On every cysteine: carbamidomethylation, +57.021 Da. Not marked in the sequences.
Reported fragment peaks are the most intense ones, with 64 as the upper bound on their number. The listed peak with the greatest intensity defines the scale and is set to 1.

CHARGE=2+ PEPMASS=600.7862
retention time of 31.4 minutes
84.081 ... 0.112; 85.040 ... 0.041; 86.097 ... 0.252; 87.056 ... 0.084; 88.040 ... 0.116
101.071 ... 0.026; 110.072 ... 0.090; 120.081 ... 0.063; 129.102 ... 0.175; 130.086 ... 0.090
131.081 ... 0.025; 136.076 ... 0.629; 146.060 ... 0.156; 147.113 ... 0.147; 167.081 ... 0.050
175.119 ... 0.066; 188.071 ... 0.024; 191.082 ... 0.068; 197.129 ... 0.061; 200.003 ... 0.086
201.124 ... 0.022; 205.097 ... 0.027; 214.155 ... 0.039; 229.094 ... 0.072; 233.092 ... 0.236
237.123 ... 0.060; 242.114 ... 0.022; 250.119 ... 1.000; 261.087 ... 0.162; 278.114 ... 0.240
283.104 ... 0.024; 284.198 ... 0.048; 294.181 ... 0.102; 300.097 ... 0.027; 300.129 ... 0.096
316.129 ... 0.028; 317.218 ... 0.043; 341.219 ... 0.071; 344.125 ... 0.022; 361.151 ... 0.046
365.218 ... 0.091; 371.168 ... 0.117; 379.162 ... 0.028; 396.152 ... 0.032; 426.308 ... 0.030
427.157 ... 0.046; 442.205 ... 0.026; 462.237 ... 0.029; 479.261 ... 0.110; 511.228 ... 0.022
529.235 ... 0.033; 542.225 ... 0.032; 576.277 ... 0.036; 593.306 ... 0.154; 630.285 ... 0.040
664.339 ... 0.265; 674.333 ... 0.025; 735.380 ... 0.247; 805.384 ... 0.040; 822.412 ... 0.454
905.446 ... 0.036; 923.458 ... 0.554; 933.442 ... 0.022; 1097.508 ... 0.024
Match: NYTSAANNAFK (very strong)
Modified residues: none
Calculated mass: 1199.5571 Da
Cleavages seen: 9 of 10
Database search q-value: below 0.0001
Order not shown by the fragments: N1-Y2
Fragment assignments: 147.113 (y1), 294.181 (y2), 365.218 (y3), 479.261 (y4), 593.306 (y5), 664.339 (y6), 735.380 (y7), 822.412 (y8), 923.458 (y9), 462.237 (y9^2), 278.114 (b2), 379.162 (b3), 129.102 (y1-H2O), 130.086 (y1-NH3), 576.277 (y5-NH3), 805.384 (y8-NH3), 905.446 (y9-H2O), 261.087 (b2-NH3), 361.151 (b3-H2O), 87.056 (a1), 250.119 (a2), 229.094 (int(NN)), 300.129 (int(ANN)), 371.168 (int(AANN)), 84.081 (Imm-K-NH3), 120.081 (Imm-F), 136.076 (Imm-Y)

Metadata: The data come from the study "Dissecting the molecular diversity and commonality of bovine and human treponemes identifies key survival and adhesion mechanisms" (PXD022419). Conditions of this sample: organism: Treponema phagedenis; material: cell pellet. Protease used: trypsin. The peptides were measured on Q Exactive.